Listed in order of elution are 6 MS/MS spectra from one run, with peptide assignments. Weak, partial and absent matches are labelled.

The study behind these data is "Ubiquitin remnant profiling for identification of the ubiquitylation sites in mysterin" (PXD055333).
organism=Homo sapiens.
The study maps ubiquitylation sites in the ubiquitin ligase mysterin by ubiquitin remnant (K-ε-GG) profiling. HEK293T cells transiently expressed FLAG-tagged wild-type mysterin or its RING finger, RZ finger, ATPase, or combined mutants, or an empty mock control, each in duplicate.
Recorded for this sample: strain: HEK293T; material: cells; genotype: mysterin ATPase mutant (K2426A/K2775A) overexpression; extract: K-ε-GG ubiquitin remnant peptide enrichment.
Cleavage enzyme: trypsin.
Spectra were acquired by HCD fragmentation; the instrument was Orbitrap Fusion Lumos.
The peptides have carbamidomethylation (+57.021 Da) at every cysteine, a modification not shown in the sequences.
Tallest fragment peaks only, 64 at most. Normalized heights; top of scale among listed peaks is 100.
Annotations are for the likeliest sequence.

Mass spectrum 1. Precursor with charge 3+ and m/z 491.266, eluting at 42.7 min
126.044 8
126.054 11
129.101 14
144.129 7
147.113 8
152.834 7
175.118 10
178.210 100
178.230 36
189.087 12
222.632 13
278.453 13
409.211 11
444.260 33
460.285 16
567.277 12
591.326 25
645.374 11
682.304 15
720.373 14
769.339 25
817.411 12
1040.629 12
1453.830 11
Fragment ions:
| m/z | ion |
|---|---|
| 175.118 | y1 +R |
| 444.260 | y4 +PAT |
| 222.632 | y4++ |
| 591.326 | y5 +F |
| 720.373 | y6 +E |
| 817.411 | y7 +P |
| 409.211 | y7++ |
Sequence: KK[GG]HFPEFPATR
Est. probability: 85%
Lower-ranked matches: K[GG]KHFPEFPATR (10%)

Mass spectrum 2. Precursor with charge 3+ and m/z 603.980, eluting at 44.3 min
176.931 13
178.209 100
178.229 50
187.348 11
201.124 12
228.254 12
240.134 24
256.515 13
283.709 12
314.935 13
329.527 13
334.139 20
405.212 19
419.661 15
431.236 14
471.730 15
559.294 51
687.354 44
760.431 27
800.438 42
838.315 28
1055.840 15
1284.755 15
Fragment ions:
| m/z | ion |
|---|---|
| 431.236 | y3 +QQR |
| 559.294 | y4 +Q |
| 687.354 | y5 +Q |
| 800.438 | y6 +L |
| 405.212 | b3 +EKF |
| 240.134 | b2-H2O |
Sequence: EKFYEAK[GG]LQQQQR
Est. probability: 90%

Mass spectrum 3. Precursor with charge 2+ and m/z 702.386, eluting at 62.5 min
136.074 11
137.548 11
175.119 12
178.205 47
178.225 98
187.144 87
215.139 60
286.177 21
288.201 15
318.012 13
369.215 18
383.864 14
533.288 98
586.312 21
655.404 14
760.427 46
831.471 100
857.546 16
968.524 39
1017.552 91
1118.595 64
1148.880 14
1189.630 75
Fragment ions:
| m/z | ion |
|---|---|
| 175.119 | y1 +R |
| 288.201 | y2 +L |
| 760.427 | y5 +TK[GG]E |
| 831.471 | y6 +A |
| 1017.552 | y7 +W |
| 1118.595 | y8 +T |
| 1189.630 | y9 +A |
| 215.139 | b2 +TL |
| 286.177 | b3 +A |
| 586.312 | y9-H2O++ |
| 369.215 | b4-H2O |
| 187.144 | a2 |
Sequence: TLATWATK[GG]ELR
Est. probability: 99%

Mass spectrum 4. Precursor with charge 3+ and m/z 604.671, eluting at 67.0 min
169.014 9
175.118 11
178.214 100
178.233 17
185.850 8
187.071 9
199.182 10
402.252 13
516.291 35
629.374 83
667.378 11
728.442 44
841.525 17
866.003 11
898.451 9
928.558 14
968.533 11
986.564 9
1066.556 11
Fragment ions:
| m/z | ion |
|---|---|
| 175.118 | y1 +R |
| 516.291 | y4 +NLN |
| 629.374 | y5 +I |
| 728.442 | y6 +V |
| 841.525 | y7 +L |
| 928.558 | y8 +S |
| 187.071 | b2 +EG |
| 1066.556 | b9-H2O |
Sequence: EGIVK[GG]QDSLVINLNR
Est. probability: 99%

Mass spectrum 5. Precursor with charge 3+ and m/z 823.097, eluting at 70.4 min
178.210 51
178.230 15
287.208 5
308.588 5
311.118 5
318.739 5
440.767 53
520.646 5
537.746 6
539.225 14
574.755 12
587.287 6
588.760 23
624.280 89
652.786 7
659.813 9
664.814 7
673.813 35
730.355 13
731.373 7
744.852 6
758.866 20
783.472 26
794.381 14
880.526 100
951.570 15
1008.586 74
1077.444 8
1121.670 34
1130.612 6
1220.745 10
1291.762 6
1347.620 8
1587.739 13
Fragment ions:
| m/z | ion |
|---|---|
| 783.472 | y7 |
| 880.526 | y8 +P |
| 440.767 | y8++ |
| 1587.739 | b13 |
| 794.381 | b13++ |
Sequence: M[Oxidation]HK[GG]EEHEVAVLGPPPSTILPR
Est. probability: 60%

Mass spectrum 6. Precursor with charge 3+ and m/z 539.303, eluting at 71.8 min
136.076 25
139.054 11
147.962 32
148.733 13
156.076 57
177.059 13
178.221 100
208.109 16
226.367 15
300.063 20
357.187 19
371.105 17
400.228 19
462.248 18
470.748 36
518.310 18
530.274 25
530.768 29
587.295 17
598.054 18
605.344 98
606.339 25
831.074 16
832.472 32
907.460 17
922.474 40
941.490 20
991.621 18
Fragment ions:
| m/z | ion |
|---|---|
| 518.310 | y4 |
| 605.344 | y5 +S |
| 832.472 | y7 +NL |
| 357.187 | b2 +NK[GG] |
Sequence: NK[GG]VSLQNLSMVLR
Est. probability: 90%